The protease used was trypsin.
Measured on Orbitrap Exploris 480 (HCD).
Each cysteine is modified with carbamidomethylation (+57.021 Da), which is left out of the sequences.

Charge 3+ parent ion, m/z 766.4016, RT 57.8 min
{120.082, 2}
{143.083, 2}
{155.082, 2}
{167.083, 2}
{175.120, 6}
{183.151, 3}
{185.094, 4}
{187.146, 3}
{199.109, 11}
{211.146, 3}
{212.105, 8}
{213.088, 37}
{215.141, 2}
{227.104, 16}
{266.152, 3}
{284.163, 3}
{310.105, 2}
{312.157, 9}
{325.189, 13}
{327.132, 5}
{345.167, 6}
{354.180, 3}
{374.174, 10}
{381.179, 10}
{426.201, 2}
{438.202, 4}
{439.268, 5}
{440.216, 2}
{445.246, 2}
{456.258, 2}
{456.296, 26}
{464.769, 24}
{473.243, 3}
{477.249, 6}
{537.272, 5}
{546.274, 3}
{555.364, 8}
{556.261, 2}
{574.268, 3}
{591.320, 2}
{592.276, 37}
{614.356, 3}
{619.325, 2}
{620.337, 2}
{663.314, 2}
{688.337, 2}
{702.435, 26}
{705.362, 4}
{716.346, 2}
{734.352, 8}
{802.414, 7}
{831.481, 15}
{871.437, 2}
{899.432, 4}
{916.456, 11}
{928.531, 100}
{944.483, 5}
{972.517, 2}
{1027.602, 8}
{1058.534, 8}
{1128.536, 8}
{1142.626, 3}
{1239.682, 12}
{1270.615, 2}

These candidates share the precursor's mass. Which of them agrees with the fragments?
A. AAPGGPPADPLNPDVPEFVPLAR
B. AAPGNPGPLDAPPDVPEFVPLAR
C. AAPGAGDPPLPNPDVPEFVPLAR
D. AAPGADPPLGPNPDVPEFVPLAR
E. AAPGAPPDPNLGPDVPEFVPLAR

A = AAPGGPPADPLNPDVPEFVPLAR.

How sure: 0.99
Identified fragments:
175.120: y1
456.296: y4
555.364: y5
702.435: y6
831.481: y7
928.531: y8
464.769: y8²⁺
1027.602: y9
1142.626: y10
1239.682: y11
972.517: y18²⁺
143.083: b2
354.180: b5
619.325: b8
734.352: b9
944.483: b11
1058.534: b12
1270.615: b14
439.268: y4-NH3
456.258: y8-NH3²⁺
716.346: b9-H2O
155.082: int. PG
183.151: int. PL-CO
185.094: int. DP-CO
199.109: int. PE-CO
211.146: int. PL
212.105: int. NP
213.088: int. DP
227.104: int. PE
266.152: int. PPA
312.157: int. PDV
325.189: int. PLN
327.132: int. NPD
374.174: int. PEF
381.179: int. PPAD
426.201: int. NPDV
440.216: int. DPLN
473.243: int. VPEF
477.249: int. PGGPPA
537.272: int. PLNPD
591.320: int. PPADPL
120.082: immonium F